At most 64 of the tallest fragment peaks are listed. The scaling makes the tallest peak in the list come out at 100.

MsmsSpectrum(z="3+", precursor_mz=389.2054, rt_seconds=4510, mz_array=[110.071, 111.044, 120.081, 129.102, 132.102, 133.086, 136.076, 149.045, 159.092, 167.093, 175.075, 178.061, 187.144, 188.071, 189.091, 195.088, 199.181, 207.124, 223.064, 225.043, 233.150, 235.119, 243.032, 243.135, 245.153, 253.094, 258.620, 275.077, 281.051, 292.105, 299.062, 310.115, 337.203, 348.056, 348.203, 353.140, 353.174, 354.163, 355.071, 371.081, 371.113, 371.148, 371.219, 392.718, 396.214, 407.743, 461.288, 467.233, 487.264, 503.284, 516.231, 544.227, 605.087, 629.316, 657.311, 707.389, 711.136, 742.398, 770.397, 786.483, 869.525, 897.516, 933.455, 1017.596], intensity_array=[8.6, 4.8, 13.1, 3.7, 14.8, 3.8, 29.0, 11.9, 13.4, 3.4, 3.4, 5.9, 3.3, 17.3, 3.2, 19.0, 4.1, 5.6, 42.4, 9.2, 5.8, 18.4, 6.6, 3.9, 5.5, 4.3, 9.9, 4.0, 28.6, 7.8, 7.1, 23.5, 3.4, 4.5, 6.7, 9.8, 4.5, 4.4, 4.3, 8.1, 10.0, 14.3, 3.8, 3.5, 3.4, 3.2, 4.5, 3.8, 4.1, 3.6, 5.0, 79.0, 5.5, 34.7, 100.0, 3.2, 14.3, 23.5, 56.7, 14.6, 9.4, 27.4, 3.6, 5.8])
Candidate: GHDPHLLYTL
Certainty: 99%
Mods: none
Elemental formula: C54H80N14O15
Calculated monoisotopic mass: 1164.5928 Da
Precursor error: +1.4 ppm
Intensity explained: 56%
Backbone bonds with an ion: 7 of 9
Protein match: Geranylgeranyl transferase type-2 subunit beta (RABGGTB, P53611)
Residues: 90-99
Organism: Homo sapiens
Peak identities: b6 657.311, b5 544.227, b7 770.397, a6 629.316, Imm-Y 136.076, a7 742.398, b3 310.115, b2 195.088, int PH 235.119, y1 132.102, Imm-H 110.071, b3-H2O 292.105, int PHL 348.203, y2 233.150, int PH-CO 207.124, a5 516.231, int PHLL 461.288, int HD 253.094, y6-H2O++ 371.219, b8++ 467.233, b8 933.455, y3 396.214, a2 167.093

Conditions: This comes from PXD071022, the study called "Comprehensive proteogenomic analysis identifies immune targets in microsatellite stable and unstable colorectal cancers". Sampled organism(s): Homo sapiens. The sample: material: primary tumor tissue (colon); clinical group: colorectal adenocarcinoma; extract: HLA class I peptides (W6/32 immunoprecipitation). These peptides were analyzed without prior protease digestion. Acquired on Orbitrap Ascend.